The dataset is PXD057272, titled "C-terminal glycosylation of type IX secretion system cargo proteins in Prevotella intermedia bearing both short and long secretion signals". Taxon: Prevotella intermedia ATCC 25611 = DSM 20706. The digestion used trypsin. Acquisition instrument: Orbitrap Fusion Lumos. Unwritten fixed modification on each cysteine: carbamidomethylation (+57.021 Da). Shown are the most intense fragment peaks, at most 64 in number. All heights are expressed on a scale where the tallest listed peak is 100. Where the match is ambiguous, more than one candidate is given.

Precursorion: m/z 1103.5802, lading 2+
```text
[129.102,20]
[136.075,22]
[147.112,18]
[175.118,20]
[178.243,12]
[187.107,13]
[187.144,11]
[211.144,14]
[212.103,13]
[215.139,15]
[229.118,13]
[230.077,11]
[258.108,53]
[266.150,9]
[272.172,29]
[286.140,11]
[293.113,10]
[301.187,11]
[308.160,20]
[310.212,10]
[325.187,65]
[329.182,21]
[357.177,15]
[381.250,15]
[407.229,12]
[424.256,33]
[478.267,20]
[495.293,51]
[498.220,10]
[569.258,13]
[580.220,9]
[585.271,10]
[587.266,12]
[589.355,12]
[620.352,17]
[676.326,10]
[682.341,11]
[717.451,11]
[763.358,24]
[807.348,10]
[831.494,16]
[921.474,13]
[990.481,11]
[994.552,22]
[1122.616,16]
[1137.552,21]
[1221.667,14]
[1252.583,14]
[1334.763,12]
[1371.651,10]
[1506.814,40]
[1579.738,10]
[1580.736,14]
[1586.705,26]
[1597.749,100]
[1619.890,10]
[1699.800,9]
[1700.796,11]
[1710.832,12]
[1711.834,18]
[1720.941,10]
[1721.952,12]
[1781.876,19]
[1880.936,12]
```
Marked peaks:
147.112	y(1)
589.355	y(5)
717.451	y(6)
831.494	y(7)
994.552	y(8)
1122.616	y(9)
1334.763	y(11)
1506.814	y(13)
1619.890	y(14)
1720.941	y(15)
258.108	b(3)
357.177	b(4)
587.266	b(6)
129.102	y(1)-H2O
569.258	b(6)-H2O
682.341	b(7)-H2O
329.182	a(4)
286.140	int. ADV
136.075	imm. Y
1721.952	y(15) isotope
Proposed peptide: AADVETLGDLVQYNKTDLLK [almost certain]
Elemental formula: C97H160N24O34
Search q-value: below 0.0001
From protein: DNA-directed RNA polymerase subunit alpha (rpoA, A0A2G8I966)
Residues: 278-297
Precursor neutral mass: 2205.146 Da
Likely interfering peptide: ANTGYIGNYDFNISGSIEDR/2 at m/z 1103.51, with y(1) 175.118, y(6) 676.326, y(7) 763.358, y(9) 990.481, y(10) 1137.552, y(11) 1252.583, y(14) 1586.705, y(15) 1699.800